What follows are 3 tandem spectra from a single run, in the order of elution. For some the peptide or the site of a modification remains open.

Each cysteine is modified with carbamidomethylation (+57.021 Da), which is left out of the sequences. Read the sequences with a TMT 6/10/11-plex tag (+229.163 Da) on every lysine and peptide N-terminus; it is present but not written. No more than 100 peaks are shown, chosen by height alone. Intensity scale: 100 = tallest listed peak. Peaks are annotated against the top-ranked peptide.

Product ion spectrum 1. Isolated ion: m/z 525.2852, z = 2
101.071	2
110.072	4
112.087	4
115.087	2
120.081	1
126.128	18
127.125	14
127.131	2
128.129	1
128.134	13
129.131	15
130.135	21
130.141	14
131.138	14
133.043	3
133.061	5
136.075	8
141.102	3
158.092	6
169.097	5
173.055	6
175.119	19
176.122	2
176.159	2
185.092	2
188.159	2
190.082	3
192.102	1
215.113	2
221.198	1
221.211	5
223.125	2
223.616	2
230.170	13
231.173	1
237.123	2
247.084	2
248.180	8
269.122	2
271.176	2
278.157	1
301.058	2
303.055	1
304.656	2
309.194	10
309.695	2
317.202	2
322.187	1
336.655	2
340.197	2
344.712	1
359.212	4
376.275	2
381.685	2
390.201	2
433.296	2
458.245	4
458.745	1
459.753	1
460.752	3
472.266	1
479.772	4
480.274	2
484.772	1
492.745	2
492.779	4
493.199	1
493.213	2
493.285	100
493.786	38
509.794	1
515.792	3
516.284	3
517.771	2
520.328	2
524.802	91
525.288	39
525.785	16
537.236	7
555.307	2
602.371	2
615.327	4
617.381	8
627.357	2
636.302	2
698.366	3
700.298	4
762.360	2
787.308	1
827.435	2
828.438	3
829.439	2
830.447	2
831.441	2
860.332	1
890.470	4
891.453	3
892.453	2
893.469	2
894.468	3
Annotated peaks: y1 +R = 175.119, b1 +E = 359.212, b5 = 615.327, b6 +M[Oxidation] = 762.360, y1-NH3 = 158.092, y2-NH3 = 271.176, y7-CH4SO = 627.357, b6-CH4SO = 698.366, precursor-CH4SO^2 = 493.285, precursor-H2O^2 = 516.284, precursor^2 = 525.288, R-NH3 immonium = 112.087, whole tag = 230.170, reporter = 126.128, reporter = 127.125, reporter = 127.131, reporter = 128.129, reporter = 128.134, reporter = 129.131, reporter = 130.135, reporter = 130.141, reporter = 131.138, y1 M+1 = 176.122, whole tag M+1 = 231.173, precursor-CH4SO^2 M+1 = 493.786, precursor^2 M+1 = 525.785
Possible peptides: {"EAGGAM[Oxidation]LR": 0.60}

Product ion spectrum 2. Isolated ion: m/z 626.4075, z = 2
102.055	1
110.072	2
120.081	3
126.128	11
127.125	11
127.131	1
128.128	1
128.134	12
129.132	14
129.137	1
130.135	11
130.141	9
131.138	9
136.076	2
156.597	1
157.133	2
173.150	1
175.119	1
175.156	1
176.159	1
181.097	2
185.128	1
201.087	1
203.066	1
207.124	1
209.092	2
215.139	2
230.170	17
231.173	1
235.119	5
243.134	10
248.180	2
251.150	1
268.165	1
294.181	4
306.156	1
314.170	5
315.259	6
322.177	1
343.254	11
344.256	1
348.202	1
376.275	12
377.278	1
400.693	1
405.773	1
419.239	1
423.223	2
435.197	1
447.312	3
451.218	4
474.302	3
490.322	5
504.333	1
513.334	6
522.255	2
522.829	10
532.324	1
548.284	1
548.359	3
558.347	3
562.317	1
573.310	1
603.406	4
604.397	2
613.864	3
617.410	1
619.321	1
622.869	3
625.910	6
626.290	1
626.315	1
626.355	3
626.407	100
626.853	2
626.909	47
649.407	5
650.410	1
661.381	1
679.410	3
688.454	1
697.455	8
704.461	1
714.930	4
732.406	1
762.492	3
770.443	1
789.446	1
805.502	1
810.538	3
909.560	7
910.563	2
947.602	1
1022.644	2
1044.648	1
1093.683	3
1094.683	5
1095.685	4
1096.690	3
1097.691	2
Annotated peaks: none
Possible peptides: no peptide assigned

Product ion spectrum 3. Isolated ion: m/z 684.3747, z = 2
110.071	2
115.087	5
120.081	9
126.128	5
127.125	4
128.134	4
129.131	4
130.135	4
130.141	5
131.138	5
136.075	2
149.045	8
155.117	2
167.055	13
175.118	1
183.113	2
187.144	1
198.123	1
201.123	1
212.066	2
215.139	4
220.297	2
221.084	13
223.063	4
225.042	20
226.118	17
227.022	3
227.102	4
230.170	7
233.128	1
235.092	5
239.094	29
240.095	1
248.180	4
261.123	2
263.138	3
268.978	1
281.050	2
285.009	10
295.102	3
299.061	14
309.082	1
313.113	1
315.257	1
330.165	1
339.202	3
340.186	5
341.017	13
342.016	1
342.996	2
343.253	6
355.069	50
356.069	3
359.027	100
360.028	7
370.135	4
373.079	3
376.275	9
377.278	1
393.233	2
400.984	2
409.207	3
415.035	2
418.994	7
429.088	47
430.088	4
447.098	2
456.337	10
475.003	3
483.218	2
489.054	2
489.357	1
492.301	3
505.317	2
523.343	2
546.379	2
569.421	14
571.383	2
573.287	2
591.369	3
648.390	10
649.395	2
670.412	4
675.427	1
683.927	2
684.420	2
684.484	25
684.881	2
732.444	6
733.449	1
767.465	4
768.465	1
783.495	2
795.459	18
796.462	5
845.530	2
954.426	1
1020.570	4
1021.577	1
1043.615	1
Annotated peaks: none
Possible peptides: no confident match

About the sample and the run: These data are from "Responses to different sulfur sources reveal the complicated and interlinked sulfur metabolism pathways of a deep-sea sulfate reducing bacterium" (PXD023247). The sample derives from Oceanidesulfovibrio marinus. A sulfate-reducing bacterium isolated from deep-sea cold seep sediment was grown in sulfate-reducing medium with different added sulfur sources (sulfate, thiosulfate, sulfite, sulfide) or incubated in situ at a cold seep versus the laboratory, and its proteome was compared by TMT-labelled quantitative proteomics. The runs are high-pH reverse-phase fractions of a pooled TMT-labelled peptide mixture. Recorded for this sample: run type: fraction series; strain: CS1; material: cells. enzyme=trypsin. Recorded with HCD fragmentation (instrument: Q Exactive Plus).